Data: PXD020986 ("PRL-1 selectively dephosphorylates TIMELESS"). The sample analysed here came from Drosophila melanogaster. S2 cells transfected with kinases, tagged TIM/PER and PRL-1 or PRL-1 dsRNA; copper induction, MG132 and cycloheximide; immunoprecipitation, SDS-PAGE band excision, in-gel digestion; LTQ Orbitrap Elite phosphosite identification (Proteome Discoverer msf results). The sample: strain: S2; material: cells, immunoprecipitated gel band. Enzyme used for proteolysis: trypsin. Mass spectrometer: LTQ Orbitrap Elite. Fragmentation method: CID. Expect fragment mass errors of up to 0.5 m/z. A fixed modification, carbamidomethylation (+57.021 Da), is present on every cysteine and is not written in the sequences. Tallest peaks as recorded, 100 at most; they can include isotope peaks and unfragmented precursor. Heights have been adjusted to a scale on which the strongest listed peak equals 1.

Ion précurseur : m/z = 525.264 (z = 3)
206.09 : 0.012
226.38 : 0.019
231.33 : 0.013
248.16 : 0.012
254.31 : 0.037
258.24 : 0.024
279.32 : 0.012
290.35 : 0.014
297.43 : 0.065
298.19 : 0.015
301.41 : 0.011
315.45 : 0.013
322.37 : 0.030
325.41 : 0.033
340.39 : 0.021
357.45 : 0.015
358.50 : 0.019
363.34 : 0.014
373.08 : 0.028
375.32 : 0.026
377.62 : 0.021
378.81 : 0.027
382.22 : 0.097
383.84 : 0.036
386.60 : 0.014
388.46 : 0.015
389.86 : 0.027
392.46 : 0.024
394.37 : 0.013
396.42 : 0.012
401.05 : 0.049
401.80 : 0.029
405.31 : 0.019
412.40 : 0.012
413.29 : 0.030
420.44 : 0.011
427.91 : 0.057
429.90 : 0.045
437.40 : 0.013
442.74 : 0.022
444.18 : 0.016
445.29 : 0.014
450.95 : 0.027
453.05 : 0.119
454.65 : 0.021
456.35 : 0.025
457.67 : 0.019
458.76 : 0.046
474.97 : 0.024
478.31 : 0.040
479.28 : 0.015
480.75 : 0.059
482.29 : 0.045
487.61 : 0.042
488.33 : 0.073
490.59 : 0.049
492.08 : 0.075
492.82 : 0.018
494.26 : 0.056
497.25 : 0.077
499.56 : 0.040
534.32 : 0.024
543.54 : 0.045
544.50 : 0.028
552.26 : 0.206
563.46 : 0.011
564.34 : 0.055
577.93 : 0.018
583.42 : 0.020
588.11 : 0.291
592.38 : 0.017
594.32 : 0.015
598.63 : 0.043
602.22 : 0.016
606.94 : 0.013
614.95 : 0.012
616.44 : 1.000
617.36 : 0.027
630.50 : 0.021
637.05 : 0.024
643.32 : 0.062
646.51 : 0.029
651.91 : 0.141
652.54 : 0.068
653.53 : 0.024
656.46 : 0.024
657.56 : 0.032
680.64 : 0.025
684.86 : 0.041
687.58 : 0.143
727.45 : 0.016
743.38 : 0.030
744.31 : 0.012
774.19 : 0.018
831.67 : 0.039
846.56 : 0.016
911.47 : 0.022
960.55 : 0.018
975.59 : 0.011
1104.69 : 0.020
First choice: EAAAGASTTAEQKPNK - confident, 99%
Molecular formula: C64H108N20O26
Calculated monoisotopic mass: 1572.7744 Da
Cleavages seen: 6 of 15
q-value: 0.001
Neutral mass: 1572.770 Da
Stretches of unproven order: E1-A2, S7-A10, E11-K16
Assigned peaks: 743.38 y6 | 552.26 y10^2 | 588.11 y11^2 | 616.44 y12^2 | 651.91 y13^2 | 687.58 y14^2 | 382.22 b5-18 | 744.31 y6 iso1